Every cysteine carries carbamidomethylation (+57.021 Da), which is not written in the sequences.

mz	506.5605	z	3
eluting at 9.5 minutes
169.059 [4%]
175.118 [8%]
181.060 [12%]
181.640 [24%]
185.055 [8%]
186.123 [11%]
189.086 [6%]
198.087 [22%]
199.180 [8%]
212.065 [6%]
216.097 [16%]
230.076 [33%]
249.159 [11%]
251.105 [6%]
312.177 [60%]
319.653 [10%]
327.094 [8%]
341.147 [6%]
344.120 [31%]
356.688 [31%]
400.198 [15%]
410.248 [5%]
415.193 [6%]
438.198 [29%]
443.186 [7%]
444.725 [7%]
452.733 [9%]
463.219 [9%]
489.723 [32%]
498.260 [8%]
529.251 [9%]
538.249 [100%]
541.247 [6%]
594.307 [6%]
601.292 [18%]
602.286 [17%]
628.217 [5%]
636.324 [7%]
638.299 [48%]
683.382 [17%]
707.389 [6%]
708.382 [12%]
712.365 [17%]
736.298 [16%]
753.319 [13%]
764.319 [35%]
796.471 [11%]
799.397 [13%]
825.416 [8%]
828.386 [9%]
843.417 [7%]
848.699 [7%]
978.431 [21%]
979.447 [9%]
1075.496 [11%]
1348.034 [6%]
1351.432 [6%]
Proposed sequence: NDNVPPQDPNDHR (prob. 0.99)
Mods: none; Error: -3.8 ppm; Share of listed intensity explained: 51%; Precursor neutral mass: 1516.660 Da
Fragment matches:
175.118 y1
212.065 b2-H2O
230.076 b2
312.177 y2
319.653 y5^2
327.094 b3-NH3
341.147 internal-PQD
344.120 b3
415.193 a4
438.198 internal-PPQD
443.186 b4
489.723 y8^2
538.249 y9^2
541.247 y4
638.299 y5
736.298 y6-NH3
753.319 y6
978.431 y8
1075.496 y9

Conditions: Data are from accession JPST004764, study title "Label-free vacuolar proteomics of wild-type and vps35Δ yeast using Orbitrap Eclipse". This one is from Saccharomyces cerevisiae. Sample conditions: strain: BY4741; material: isolated vacuoles; genotype: vps35 deletion; time: stationary phase. The proteins were cleaved with trypsin. These are HCD spectra acquired on Orbitrap Eclipse.